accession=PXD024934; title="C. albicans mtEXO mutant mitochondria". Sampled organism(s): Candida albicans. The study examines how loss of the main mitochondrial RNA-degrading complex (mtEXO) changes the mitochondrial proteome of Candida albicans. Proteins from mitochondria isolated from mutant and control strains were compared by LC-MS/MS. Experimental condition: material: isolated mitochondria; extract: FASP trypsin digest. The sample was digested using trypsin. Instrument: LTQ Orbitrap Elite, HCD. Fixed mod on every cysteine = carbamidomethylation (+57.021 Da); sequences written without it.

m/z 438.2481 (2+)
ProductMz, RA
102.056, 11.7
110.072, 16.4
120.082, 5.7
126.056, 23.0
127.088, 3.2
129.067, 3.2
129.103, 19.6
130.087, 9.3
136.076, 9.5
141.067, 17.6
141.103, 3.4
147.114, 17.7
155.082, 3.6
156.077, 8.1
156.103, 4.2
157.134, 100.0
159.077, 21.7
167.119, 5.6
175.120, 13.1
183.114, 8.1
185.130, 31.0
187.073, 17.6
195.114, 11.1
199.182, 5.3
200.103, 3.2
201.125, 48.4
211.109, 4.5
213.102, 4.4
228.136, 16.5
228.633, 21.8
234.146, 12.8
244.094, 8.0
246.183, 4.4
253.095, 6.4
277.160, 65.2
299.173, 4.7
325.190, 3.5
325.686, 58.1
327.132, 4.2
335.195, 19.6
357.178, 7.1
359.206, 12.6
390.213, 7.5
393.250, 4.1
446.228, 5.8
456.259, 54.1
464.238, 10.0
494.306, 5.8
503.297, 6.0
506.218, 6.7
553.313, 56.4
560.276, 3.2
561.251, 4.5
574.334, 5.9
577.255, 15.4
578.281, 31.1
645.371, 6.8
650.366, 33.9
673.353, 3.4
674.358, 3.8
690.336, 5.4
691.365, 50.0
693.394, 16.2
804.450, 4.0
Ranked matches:
  ALLNETSK, 99%
Modifications: none | Elemental formula: C37H66N10O14 | Calculated monoisotopic mass: 874.4760 Da | Precursor error: +6.4 ppm | Backbone bonds with an ion: 7 of 7 | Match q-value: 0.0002 | Source protein: Multiple drug resistance-associated protein-like transporter 1 (MLT1, Q5A762) | Residues: 1515-1522 | Residues whose order the peaks leave open: none
Marked peaks: a2+ = 157.134; y6+ = 691.365; y5+ = 578.281; b2+ = 185.130; y3+ = 335.195; y1-H2O+ = 129.103; y1+ = 147.114; y2+ = 234.146; immonium E = 102.056; y4+ = 464.238; y1-NH3+ = 130.087; int LNE = 357.178; y4-H2O+ = 446.228; b2-H2O+ = 167.119; y5-NH3+ = 561.251; y7+ = 804.450; y6-H2O+ = 673.353; y5-H2O+ = 560.276
Another precursor seems to contribute: LNAAIGASR, charge 2, m/z 436.75; its peaks: y1+ = 175.120; b2+ = 228.136; b3+ = 299.173; y4+ = 390.213; y5+ = 503.297; y6+ = 574.334; y7+ = 645.371